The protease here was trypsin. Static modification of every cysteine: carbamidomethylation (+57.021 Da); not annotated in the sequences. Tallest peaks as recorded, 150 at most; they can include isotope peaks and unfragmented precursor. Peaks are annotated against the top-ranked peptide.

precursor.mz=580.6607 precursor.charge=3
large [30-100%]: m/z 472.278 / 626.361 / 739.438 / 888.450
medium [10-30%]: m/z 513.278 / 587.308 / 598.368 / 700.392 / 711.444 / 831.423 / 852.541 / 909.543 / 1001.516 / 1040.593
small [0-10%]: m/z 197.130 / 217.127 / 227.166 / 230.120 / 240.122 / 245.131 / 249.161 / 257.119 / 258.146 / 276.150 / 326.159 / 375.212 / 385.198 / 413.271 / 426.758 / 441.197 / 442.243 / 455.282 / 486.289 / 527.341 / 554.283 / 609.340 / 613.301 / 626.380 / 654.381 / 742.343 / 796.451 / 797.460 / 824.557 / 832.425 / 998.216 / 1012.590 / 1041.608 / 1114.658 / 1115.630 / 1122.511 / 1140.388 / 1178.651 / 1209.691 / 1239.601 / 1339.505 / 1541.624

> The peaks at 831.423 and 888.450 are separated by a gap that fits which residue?
A difference of 57.027 is observed; it matches glycine (G), residue mass 57.021.

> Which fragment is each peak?
int PV at 197.130; int ML at 245.131; y2-H2O at 258.146; int DPVE at 441.197; b4 at 442.243; b9^2 at 455.282; y4 at 472.278; b5 at 513.278; y5 at 587.308; a6 at 598.368; b6-NH3 at 609.340; b6 at 626.361; y6 at 700.392; b7 at 739.438; y7 at 831.423; y7 13C at 832.425; b8 at 852.541; y8 at 888.450; b9 at 909.543; y9 at 1001.516; b10 at 1040.593; y11-H2O at 1209.691

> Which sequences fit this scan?
GRDLAILLGMLDPVEK (high)

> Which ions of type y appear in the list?
y4, y5, y6, y7, y8 and y9.

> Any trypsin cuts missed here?
1, C-terminal to R2.

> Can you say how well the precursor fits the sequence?
m/z calculated: 580.6623. Resulting error: -2.8 ppm.

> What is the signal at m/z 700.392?
The signal at m/z 700.392 corresponds to y6, namely the last 6 residues (LDPVEK), charge 1+.